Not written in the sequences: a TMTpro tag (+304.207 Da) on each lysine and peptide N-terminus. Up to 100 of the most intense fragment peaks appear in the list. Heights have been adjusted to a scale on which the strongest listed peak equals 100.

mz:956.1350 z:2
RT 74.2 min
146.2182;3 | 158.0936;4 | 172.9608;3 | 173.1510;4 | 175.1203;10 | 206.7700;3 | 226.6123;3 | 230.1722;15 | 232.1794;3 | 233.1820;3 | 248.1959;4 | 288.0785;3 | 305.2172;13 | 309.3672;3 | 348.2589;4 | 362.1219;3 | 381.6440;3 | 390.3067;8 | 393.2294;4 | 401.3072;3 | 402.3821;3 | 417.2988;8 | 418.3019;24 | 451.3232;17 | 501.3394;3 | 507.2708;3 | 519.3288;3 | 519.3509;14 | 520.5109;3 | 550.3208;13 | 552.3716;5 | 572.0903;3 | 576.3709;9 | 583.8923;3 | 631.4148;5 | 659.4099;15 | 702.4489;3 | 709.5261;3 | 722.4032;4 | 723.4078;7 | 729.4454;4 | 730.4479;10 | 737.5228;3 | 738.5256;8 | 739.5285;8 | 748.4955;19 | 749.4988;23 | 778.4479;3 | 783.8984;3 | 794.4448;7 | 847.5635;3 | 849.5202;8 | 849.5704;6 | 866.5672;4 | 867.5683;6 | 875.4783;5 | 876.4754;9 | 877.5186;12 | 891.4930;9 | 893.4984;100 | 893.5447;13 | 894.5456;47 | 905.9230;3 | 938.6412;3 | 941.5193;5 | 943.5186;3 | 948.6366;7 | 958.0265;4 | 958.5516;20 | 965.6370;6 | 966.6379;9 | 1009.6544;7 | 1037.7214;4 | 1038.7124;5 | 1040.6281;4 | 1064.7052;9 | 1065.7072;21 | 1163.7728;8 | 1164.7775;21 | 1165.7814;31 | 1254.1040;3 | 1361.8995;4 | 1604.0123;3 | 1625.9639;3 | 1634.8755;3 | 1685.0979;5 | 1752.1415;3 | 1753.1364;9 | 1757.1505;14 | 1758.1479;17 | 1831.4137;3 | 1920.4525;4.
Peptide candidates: {"KEVVVPVTK": "90%"}
Mods: only the fixed ones | Chemical formula: C70[13C]21H158N14[15N]6O22 | Bonds covered: 7 of 8 | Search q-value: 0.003
Peaks accounted for:
y(4) 748.50
y(1) 451.32
whole tag 305.22
b(4) 1064.71
b(5) 1163.77
b(3) 965.64
y(2) 552.37
b(2) 866.57
b(1) 737.52
y(5) 847.56
a(1) 709.53

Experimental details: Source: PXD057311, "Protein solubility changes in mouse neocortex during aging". Source organism: Mus musculus. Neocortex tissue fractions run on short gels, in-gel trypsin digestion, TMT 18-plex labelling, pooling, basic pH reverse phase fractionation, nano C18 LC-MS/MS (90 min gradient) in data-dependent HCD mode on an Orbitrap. Recorded for this sample: run type: fraction series; material: neocortex; fraction: basic pH fraction 20. Protease used: trypsin. The fragmentation method was HCD, and the measurements were made on Orbitrap Exploris 480.